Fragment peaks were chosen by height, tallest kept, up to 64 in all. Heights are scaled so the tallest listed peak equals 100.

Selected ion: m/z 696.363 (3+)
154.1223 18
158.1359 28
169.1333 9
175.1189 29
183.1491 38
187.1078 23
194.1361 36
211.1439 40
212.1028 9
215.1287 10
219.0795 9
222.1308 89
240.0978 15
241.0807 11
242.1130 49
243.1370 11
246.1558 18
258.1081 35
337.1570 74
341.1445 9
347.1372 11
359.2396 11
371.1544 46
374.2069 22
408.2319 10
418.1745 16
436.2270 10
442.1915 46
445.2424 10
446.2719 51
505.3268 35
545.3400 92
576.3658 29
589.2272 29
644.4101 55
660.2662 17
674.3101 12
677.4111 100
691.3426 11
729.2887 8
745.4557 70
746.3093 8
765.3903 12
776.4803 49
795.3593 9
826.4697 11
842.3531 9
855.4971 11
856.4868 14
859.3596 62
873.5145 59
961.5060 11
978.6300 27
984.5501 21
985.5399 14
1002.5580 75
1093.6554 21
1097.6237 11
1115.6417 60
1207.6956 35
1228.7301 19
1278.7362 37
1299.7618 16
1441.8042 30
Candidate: (+42.01)-AQEAM(+15.99)AQAIIEQTVVSLAR, 0.99
Mods: acetylation on the N-terminus and oxidation on M5
Chemical formula: C88H151N25O31S
Explained intensity: 53%
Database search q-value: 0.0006
Organism: Chlamydomonas reinhardtii
Precursor neutral mass: 2086.067 Da
Fragment matches:
- 175.1189: y1
- 187.1078: int VS
- 215.1287: y4-17^2
- 219.0795: int AM(+15.99)
- 240.0978: int QE-18
- 242.1130: b2
- 246.1558: y2
- 258.1081: int QE
- 347.1372: int M(+15.99)AQ
- 359.2396: y3
- 371.1544: b3
- 418.1745: int AM(+15.99)AQ
- 442.1915: b4
- 446.2719: y4
- 545.3400: y5
- 589.2272: b5
- 644.4101: y6
- 660.2662: b6
- 745.4557: y7
- 795.3593: b8-64
- 855.4971: y8-18
- 856.4868: y8-17
- 859.3596: b8
- 873.5145: y8
- 984.5501: y9-18
- 1002.5580: y9
- 1097.6237: y10-18
- 1115.6417: y10
- 1228.7301: y11
- 1299.7618: y12

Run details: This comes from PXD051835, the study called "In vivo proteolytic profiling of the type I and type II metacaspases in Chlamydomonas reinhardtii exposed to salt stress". organism=Chlamydomonas reinhardtii. The study maps in vivo protease substrates of the two metacaspases (type I and type II) of the green alga Chlamydomonas reinhardtii under standard conditions and salt stress. Wild type and each metacaspase mutant were differentially labelled at protein N-termini, mixed 1:1, and N-terminal peptides enriched, giving four mixed samples (two mutants by two conditions). Recorded for this sample: material: cells; extract: N-terminal peptides enriched by strong cation exchange; mix: wild type (light label) and metacaspase mutant (heavy label). Cleavage enzyme: trypsin. The fragmentation method was HCD, and the measurements were made on Q Exactive HF.